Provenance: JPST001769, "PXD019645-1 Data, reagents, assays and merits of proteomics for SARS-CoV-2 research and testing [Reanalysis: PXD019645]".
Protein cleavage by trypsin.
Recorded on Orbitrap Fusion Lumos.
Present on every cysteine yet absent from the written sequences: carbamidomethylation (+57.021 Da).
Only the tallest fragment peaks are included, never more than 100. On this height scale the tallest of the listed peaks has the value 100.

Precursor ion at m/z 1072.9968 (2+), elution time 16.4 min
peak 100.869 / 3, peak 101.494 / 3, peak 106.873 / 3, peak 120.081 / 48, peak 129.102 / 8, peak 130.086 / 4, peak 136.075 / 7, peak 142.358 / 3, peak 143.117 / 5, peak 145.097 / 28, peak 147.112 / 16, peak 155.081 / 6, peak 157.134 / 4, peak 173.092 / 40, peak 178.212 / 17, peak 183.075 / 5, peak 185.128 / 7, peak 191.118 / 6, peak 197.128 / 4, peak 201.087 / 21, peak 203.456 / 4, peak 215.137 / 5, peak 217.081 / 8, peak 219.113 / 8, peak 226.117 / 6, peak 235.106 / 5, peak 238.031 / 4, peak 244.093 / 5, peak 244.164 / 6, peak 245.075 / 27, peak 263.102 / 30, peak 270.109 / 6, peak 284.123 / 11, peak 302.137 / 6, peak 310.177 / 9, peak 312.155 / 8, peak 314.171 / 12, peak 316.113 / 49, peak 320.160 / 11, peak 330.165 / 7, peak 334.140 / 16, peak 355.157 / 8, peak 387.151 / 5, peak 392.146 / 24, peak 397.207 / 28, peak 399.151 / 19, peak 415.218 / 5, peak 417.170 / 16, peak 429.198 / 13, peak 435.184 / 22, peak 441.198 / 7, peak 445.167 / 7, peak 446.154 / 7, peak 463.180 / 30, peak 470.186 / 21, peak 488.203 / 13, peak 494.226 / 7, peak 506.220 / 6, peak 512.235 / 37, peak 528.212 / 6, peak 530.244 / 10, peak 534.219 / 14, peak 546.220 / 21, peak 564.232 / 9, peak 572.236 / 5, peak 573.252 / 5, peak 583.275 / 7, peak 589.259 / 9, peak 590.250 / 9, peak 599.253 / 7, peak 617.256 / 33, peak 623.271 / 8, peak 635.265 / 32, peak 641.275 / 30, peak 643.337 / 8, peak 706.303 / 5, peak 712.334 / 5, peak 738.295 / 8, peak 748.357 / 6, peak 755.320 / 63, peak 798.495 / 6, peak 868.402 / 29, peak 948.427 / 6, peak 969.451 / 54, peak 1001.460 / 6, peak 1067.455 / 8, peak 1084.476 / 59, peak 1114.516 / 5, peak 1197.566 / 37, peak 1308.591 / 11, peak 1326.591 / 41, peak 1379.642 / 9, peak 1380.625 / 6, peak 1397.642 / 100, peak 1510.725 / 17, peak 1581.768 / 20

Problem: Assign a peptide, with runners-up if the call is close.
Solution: TAFDEAIAELDTLNEDSYK - 0.99

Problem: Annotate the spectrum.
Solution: 120.08 [F immonium] | 129.10 [y1-H2O] | 130.09 [y1-NH3] | 136.08 [Y immonium] | 145.10 [a2] | 147.11 [y1] | 155.08 [b2-H2O] | 157.13 [int AI-CO] | 173.09 [b2] | 183.08 [int EA-H2O] | 185.13 [int AI] | 191.12 [int AF-CO] | 197.13 [int TL-H2O] | 201.09 [int EA] | 215.14 [int TL] | 217.08 [int DT] | 219.11 [int AF] | 235.11 [int FD-CO] | 244.09 [int NE] | 245.08 [int DE] | 263.10 [int FD] | 310.18 [y2] | 312.16 [int LDT-H2O] | 314.17 [int EAI] | 316.11 [int DEA] | 320.16 [b3] | 330.17 [int LDT] | 334.14 [int AFD] | 392.15 [int FDE] | 397.21 [y3] | 417.17 [b4-H2O] | 429.20 [int DEAI] | 435.18 [b4] | 446.15 [int NEDS] | 463.18 [int AFDE] | 494.23 [y4-H2O] | 512.24 [y4] | 546.22 [b5-H2O] | 564.23 [b5] | 617.26 [b6-H2O] | 623.27 [y5-H2O] | 635.27 [b6] | 641.28 [y5] | 738.30 [y6-NH3] | 748.36 [b7] | 755.32 [y6] | 868.40 [y7] | 948.43 [b9] | 969.45 [y8] | 1067.46 [y9-NH3] | 1084.48 [y9] | 1197.57 [y10] | 1308.59 [y11-H2O] | 1326.59 [y11] | 1379.64 [y12-H2O] | 1380.63 [y12-NH3] | 1397.64 [y12] | 1510.73 [y13] | 1581.77 [y14]

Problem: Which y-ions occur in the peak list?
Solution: y1, y2, y3, y4, y5, y6, y7, y8, y9, y10, y11, y12, y13 and y14.

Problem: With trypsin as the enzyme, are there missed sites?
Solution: Missed sites: 0.